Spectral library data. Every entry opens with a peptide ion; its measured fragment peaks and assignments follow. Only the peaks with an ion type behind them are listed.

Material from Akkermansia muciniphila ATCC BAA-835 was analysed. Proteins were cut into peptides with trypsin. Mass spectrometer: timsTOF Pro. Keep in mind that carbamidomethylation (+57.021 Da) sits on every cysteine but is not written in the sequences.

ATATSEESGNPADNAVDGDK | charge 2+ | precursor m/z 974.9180
432.21 <1.6> b5 | 434.19 <4.8> y4 | 533.26 <3.3> y5 | 561.25 <3.4> b6
672.28 <2.0> b7-H2O | 690.30 <4.2> b7 | 718.34 <3.5> y7 | 777.32 <3.9> b8
816.34 <2.1> b9-H2O | 833.35 <2.7> y8 | 853.35 <2.9> y17++ | 888.88 <1.1> y18++
948.39 <6.0> b10 | 965.91 <7.3> precursor-H2O++ | 1001.45 <8.0> y10 | 1099.46 <1.1> b12-NH3
1115.51 <1.9> y11 | 1517.62 <4.0> y15 | 1705.71 <7.9> y17 | 1948.83 <100.0> precursor
Confidence: very high, 99%

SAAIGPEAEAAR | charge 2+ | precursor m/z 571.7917
230.12 <9.7> b3 | 315.20 <8.8> a4 | 317.19 <1.4> y3 | 343.20 <5.3> b4
372.22 <1.2> a5 | 400.22 <3.9> b5 | 446.23 <2.6> y4 | 517.27 <7.6> y5
519.27 <1.3> y11-H2O++ | 562.78 <4.5> precursor-H2O++ | 628.31 <2.1> y6-H2O | 629.30 <1.6> y6-NH3
646.31 <9.2> y6 | 697.34 <1.4> b8 | 743.36 <55.3> y7 | 782.38 <1.1> y8-H2O
800.39 <100.0> y8 | 913.47 <19.0> y9 | 984.51 <6.2> y10
Confidence: very high, 99%

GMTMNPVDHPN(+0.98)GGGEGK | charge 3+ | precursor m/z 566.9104
290.12 <8.6> b3 | 403.14 <5.1> b4-H2O | 426.20 <4.4> internal NPVD | 449.21 <6.8> internal PVDH
504.24 <6.3> y6 | 573.76 <4.3> y12-H2O++ | 619.27 <7.0> y7 | 631.28 <7.0> y13-NH3++
631.78 <8.3> y13-NH3++ iso1 | 716.32 <3.9> y8 | 835.38 <3.2> y9-H2O | 853.38 <6.6> y9
968.41 <13.2> y10 | 1067.47 <4.9> y11 | 1164.53 <100.0> y12 | 1278.57 <66.8> y13
1409.60 <37.2> y14 | 1510.65 <46.1> y15
Confidence: very high, 98%